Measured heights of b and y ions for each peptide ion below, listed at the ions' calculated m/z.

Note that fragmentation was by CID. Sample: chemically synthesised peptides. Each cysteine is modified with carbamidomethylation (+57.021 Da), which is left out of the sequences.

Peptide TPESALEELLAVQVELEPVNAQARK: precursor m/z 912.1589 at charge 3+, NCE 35
- 883.511,999 = y8
- 1125.637,979 = y10
- 1068.587,919 = y19++
- 826.460,589 = y15++
- 1004.065,579 = y18++
- 1204.163,500 = y22++
- 1160.647,370 = y21++
- 790.941,310 = y14++
- 939.544,300 = y17++
- 1268.684,300 = y23++
- 741.407,170 = y13++
- 1012.553,160 = y9
- 1254.680,160 = y11
- 1154.594,130 = b11
- 970.473,120 = b9
- 1083.557,120 = b10
- 1253.662,100 = b12
- 442.259,90 = y8++
- 857.389,90 = b8
- 599.304,80 = b6
- 486.219,70 = b5
- 563.322,60 = y10++
- 677.378,60 = y12++
- 687.390,60 = y6
- 728.346,60 = b7
- 1353.749,60 = y12
- 1481.807,50 = y13
- 328.150,30 = b3
- 415.182,30 = b4
- 786.458,30 = y7
- 502.310,20 = y4
- 506.780,20 = y9++
- 573.347,20 = y5
- 1381.721,20 = b13
- 1480.789,20 = b14
- 374.251,10 = y3

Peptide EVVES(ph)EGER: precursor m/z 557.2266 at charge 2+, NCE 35
- 443.171,999 = y7++
- 657.224,599 = y5
- 786.267,400 = y6
- 490.226,350 = y4
- 175.119,300 = y1
- 229.118,280 = b2
- 885.335,260 = y7
- 361.183,230 = y3
- 753.270,180 = b6
- 393.637,170 = y6++
- 939.334,130 = b8
- 457.229,110 = b4
- 492.705,110 = y8++
- 328.187,70 = b3
- 304.162,60 = y2
- 810.292,30 = b7
- 624.228,20 = b5
- 329.116,10 = y5++

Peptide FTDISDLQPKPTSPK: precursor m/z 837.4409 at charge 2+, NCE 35
- 754.446,999 = y7
- 1197.647,350 = y11
- 529.298,310 = y5
- 920.436,280 = b8
- 995.588,280 = y9
- 655.869,190 = y12++
- 792.377,160 = b7
- 713.383,130 = y13++
- 715.862,100 = b13++
- 1110.615,100 = y10
- 657.393,90 = y6
- 764.388,90 = b14++
- 364.150,80 = b3
- 573.295,80 = b10++
- 1430.716,80 = b13
- 763.907,70 = y14++
- 882.504,70 = y8
- 498.298,60 = y9++
- 599.327,60 = y11++
- 679.293,60 = b6
- 477.234,50 = b4
- 555.811,40 = y10++
- 1310.731,40 = y12
- 672.346,30 = b12++
- 1343.684,30 = b12
- 331.198,20 = y3
- 432.245,20 = y4
- 441.756,20 = y8++
- 564.266,20 = b5
- 1017.489,20 = b9
- 1145.584,20 = b10
- 377.727,10 = y7++
- 621.822,10 = b11++
- 1425.758,10 = y13

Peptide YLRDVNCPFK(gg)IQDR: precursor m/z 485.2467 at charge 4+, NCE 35
- 509.742,999 = b8++
- 461.216,539 = b7++
- 418.204,480 = y3
- 554.611,400 = y12+++
- 589.293,320 = y8++
- 531.289,260 = y4
- 592.305,250 = y13+++
- 469.899,210 = b10+++
- 381.201,160 = b6++
- 646.314,140 = y9++
- 507.594,130 = b11+++
- 393.198,120 = y8+++
- 464.235,120 = y10+++
- 761.394,120 = b6
- 290.146,110 = y2
- 695.848,110 = y10++
- 583.277,100 = b9++
- 647.351,100 = b5
- 387.217,90 = y5++
- 339.854,80 = y7+++
- 704.346,80 = b10++
- 431.212,60 = y9+++
- 548.283,60 = b4
- 550.280,60 = b12+++
- 921.425,60 = b7
- 175.119,50 = y1
- 274.645,50 = b4++
- 217.132,30 = b3++
- 266.148,30 = y4++
- 277.155,30 = b2
- 324.179,30 = b5++
- 773.426,30 = y5
- 209.606,20 = y3++
- 433.256,20 = b3
- 502.577,20 = y11+++
- 760.888,20 = b11++
- 588.623,10 = b13+++
- 1017.548,10 = y7

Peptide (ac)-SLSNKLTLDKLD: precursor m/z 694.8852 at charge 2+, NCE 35
- 628.366,999 = b11++
- 1014.547,859 = b9
- 685.388,719 = b6
- 1142.642,390 = b10
- 375.224,340 = y3
- 630.364,290 = y11++
- 817.467,290 = y7
- 571.824,230 = b10++
- 573.822,230 = y10++
- 490.251,220 = y4
- 603.335,190 = y5
- 704.383,170 = y6
- 786.436,160 = b7
- 330.166,140 = b3
- 899.520,140 = b8
- 507.777,130 = b9++
- 572.304,130 = b5
- 1146.636,130 = y10
- 945.562,120 = y8
- 1059.604,120 = y9
- 247.129,100 = y2
- 243.134,80 = b2
- 444.209,50 = b4
- 530.306,40 = y9++
- 473.284,10 = y8++

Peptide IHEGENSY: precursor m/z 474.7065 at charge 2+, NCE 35
- 767.332,999 = b7
- 182.081,545 = y1
- 680.300,318 = b6
- 269.113,227 = y2
- 384.170,227 = b7++
- 566.257,227 = b5
- 251.150,136 = b2
- 418.164,136 = y7++
- 380.193,91 = b3
- 383.156,91 = y3
- 698.263,91 = y6

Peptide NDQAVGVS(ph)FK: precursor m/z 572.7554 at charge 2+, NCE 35
- 617.269,999 = y5
- 461.180,809 = y3
- 528.241,599 = b5
- 684.331,370 = b7
- 429.173,350 = b4
- 716.338,320 = y6
- 787.375,290 = y7
- 358.136,160 = b3
- 515.734,150 = y9++
- 458.220,100 = y8++
- 230.077,90 = b2
- 560.248,70 = y4
- 915.434,50 = y8
- 294.181,40 = y2
- 358.673,40 = y6++
- 394.191,40 = y7++
- 585.263,30 = b6
- 998.398,20 = b9
- 1030.460,10 = y9

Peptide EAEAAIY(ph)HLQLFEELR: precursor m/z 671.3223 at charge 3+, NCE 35
- 806.441,999 = y6
- 770.882,470 = y11++
- 714.340,460 = y10++
- 841.919,410 = y13++
- 693.357,200 = y5
- 546.288,120 = y4
- 906.440,120 = y14++
- 603.763,70 = b10++
- 592.825,50 = y9++
- 403.724,40 = y6++
- 417.246,40 = y3
- 539.734,40 = b9++
- 660.305,40 = b11++
- 201.087,30 = b2
- 288.203,30 = y2
- 347.182,30 = y5++
- 472.204,30 = b5
- 585.288,30 = b6
- 330.130,20 = b3
- 798.361,20 = b13++
- 862.882,20 = b14++
- 934.499,20 = y7
- 401.167,10 = b4
- 467.753,10 = y7++
- 733.839,10 = b12++

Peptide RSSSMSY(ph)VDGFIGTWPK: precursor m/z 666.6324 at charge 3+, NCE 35
- 588.314,999 = y5
- 649.250,949 = b11++
- 877.878,539 = y15++
- 705.792,529 = b12++
- 701.398,380 = y6
- 879.307,270 = b7
- 531.293,240 = y4
- 430.245,220 = y3
- 784.826,200 = b14++
- 1020.515,190 = y9
- 575.715,180 = b10++
- 905.488,180 = y8
- 547.205,170 = b9++
- 636.277,170 = b6
- 926.392,160 = b16++
- 489.691,150 = b8++
- 725.326,150 = y12++
- 734.302,150 = b13++
- 848.466,130 = y7
- 244.166,120 = y2
- 978.375,110 = b8
- 440.157,100 = b7++
- 560.295,100 = y10++
- 1297.492,100 = b11
- 549.245,90 = b5
- 1150.423,90 = b10
- 424.737,70 = y7++
- 453.248,60 = y8++
- 510.761,60 = y9++
- 834.362,60 = y14++
- 1093.402,60 = b9
- 331.172,50 = b3
- 215.626,40 = y3++
- 351.203,40 = y6++
- 418.204,40 = b4
- 681.810,40 = y11++
- 790.846,40 = y13++
- 921.394,40 = y16++
- 1119.583,30 = y10
- 275.126,20 = b5++

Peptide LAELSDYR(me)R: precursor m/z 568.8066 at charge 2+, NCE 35
- 508.299,999 = y3
- 412.225,929 = y6++
- 314.171,340 = b3
- 962.494,310 = b8
- 512.265,270 = y8++
- 629.314,250 = b6
- 476.746,240 = y7++
- 427.255,180 = b4
- 185.128,150 = b2
- 175.119,140 = y1
- 355.683,90 = y5++
- 710.358,80 = y5
- 312.167,60 = y4++
- 623.326,60 = y4
- 792.377,50 = b7
- 514.287,40 = b5
- 481.751,30 = b8++
- 823.442,30 = y6
- 952.485,20 = y7
- 345.236,10 = y2

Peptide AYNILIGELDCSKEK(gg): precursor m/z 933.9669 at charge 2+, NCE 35
- 1179.531,999 = y9
- 1292.615,340 = y10
- 880.383,330 = y6
- 688.403,280 = b6
- 575.319,270 = b5
- 765.356,260 = y5
- 1405.699,230 = y11
- 993.467,220 = y7
- 816.917,150 = y13++
- 605.325,140 = y4
- 1606.778,140 = b14
- 462.235,130 = b4
- 759.895,130 = y12++
- 874.467,130 = b8
- 898.448,130 = y14++
- 1262.609,130 = b11
- 1122.510,110 = y8
- 803.893,100 = b14++
- 1102.578,100 = b10
- 987.551,90 = b9
- 1477.736,90 = b13
- 349.151,80 = b3
- 390.198,80 = y2
- 518.293,80 = y3
- 703.353,70 = y11++
- 745.424,70 = b7
- 646.811,50 = y10++
- 1349.641,50 = b12
- 590.269,40 = y9++
- 739.371,40 = b13++
- 497.237,30 = y7++
- 1518.783,20 = y12

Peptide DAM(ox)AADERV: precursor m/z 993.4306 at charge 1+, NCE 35
- 878.404,999 = y8
- 403.230,729 = y3
- 876.352,140 = b8
- 660.331,50 = y6
- 807.367,40 = y7
- 518.257,20 = y4
- 589.294,20 = y5
- 720.250,10 = b7